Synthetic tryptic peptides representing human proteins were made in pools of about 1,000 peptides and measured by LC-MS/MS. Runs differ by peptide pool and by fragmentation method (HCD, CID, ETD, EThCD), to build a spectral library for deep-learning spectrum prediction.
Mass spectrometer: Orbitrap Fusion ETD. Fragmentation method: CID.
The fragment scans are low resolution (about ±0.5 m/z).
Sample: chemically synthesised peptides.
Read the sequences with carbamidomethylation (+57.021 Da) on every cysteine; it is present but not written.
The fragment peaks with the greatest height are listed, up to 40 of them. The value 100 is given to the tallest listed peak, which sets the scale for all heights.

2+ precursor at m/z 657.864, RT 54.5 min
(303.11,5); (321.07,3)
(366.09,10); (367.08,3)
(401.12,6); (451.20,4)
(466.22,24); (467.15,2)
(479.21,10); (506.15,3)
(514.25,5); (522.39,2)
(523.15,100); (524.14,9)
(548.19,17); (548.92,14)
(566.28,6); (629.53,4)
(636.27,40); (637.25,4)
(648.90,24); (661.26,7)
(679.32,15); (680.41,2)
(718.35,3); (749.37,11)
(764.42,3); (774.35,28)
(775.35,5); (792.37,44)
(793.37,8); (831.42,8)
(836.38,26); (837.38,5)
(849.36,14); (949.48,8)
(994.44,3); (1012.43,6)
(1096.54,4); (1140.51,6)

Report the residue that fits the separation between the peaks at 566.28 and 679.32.
The gap equals 113.04 and corresponds to leucine or isoleucine (L/I), which has a residue mass of 113.08.

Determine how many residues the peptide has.
Residue count: 11.

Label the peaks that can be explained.
303.11 = y2 | 366.09 = b3 | 367.08 = b3 isotope | 451.20 = a4 | 466.22 = y3 | 467.15 = y3 isotope | 479.21 = b4 | 506.15 = y4-NH3 | 523.15 = y4 | 524.14 = y4 isotope | 548.19 = b5-H2O | 548.92 = y9++ | 566.28 = b5 | 636.27 = y5 | 637.25 = y5 isotope | 648.90 = p-H2O++ | 661.26 = b6-H2O | 679.32 = b6 | 680.41 = b6 isotope | 749.37 = y6 | 764.42 = a7 | 774.35 = b7-H2O | 775.35 = b7-H2O isotope | 792.37 = b7 | 793.37 = b7 isotope | 831.42 = b8-H2O | 836.38 = y7 | 837.38 = y7 isotope | 849.36 = b8 | 949.48 = y8 | 994.44 = b9-H2O | 1012.43 = b9 | 1096.54 = y9 | 1140.51 = b10

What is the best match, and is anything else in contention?
#1 AFFLSILGYQR | secure, 99%

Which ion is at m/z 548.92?
The identity of the m/z 548.92 peak is y9++: the last 9 residues (FLSILGYQR), charge 2+.

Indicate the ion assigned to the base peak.
m/z 523.15 = y4; the last 4 residues (GYQR), charge 1+.

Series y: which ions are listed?
y2, y3, y4, y5, y6, y7, y8 and y9.